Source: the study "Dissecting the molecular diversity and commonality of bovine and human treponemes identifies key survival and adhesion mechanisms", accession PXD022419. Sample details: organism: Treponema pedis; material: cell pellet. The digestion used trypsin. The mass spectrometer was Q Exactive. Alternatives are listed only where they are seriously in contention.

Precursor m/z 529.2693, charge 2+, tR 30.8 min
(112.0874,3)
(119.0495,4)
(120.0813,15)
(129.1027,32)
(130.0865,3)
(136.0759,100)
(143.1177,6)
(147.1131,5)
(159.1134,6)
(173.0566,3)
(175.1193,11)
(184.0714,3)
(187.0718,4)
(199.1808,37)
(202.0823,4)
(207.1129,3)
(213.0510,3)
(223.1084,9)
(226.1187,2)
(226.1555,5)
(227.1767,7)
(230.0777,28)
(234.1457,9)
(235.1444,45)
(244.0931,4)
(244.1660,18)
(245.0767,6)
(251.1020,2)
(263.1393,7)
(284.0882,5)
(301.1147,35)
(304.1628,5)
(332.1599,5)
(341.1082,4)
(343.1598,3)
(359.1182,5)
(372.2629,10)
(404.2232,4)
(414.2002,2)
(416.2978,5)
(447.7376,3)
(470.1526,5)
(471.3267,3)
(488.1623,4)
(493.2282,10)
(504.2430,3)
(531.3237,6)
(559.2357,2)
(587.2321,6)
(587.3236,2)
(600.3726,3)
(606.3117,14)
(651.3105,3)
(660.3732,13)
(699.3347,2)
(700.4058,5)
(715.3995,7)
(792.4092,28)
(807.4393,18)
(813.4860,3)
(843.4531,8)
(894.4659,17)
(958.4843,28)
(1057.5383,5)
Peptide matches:
  YSFEDIKR	0.99
PTMs: none
Molecular formula: C48H72N12O15
Calculated mass: 1056.5240 Da
Matched intensity: 32%
Bond coverage: 6 of 7
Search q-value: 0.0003
Protein: Peptidase M16 domain-containing protein (TPE_0594, S5ZSN0)
Location: 102-109
Residues whose order the peaks leave open: I6-K7
Explained peaks:
- 112.0874: Imm-R-NH3
- 120.0813: Imm-F
- 136.0759: Imm-Y
- 175.1193: y1
- 223.1084: a2
- 251.1020: b2
- 404.2232: y6++
- 416.2978: y3
- 447.7376: y7++
- 531.3237: y4
- 660.3732: y5
- 807.4393: y6
- 894.4659: y7
- 1057.5383: precursor
Apparently also in the isolation window: LINDAVNGADEVKPK, 3+, precursor 528.29. Ions: y1 147.1131, b2 227.1767, y2 244.1660, y3 372.2629, y4 471.3267, y5 600.3726, y6 715.3995, y8 843.4531